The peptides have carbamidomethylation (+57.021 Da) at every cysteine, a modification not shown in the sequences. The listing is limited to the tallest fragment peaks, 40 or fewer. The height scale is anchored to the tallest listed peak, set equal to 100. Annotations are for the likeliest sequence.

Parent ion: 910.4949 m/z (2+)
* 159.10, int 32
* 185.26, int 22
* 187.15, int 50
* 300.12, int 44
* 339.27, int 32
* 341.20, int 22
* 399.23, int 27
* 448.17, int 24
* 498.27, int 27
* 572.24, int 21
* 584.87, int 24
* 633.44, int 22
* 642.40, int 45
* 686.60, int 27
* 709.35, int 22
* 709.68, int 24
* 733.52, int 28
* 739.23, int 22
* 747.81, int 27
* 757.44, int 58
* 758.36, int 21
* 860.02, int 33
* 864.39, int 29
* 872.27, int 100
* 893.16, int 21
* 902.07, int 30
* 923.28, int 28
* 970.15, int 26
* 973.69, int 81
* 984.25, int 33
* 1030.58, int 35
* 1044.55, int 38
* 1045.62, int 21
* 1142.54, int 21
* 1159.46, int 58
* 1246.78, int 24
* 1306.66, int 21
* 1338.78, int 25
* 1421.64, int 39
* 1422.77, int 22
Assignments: 642.40 = y5 | 757.44 = y6 +D | 872.27 = y7 +D | 1044.55 = y9 +TA | 1159.46 = y10 +D | 1306.66 = y11 +F | 1421.64 = y12 +D | 187.15 = b2 +SV | 300.12 = b3 +I | 399.23 = b4 +V | 1142.54 = y10-NH3 | 159.10 = a2 | 633.44 = a6 | 1045.62 = y9 isotope | 1422.77 = y12 isotope
What it could be:
  SVIVDFDTADDKILLR: 0.99
Elemental formula: C81H134N20O27
Calculated monoisotopic mass: 1818.9727 Da
Mass error: +1.4 ppm
Backbone bonds with an ion: 9 of 15
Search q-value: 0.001
Organism: Trichodesmium erythraeum
Precursor neutral mass: 1818.975 Da
Cleavage: one end was not made by the enzyme

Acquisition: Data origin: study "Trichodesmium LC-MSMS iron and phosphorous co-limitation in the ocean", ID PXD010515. Species of origin: Trichodesmium erythraeum IMS101. Experimental condition: strain: IMS101. Protein digestion was performed with trypsin. The instrument in this experiment was Orbitrap Fusion. The fragment scans are low resolution (about ±0.5 m/z).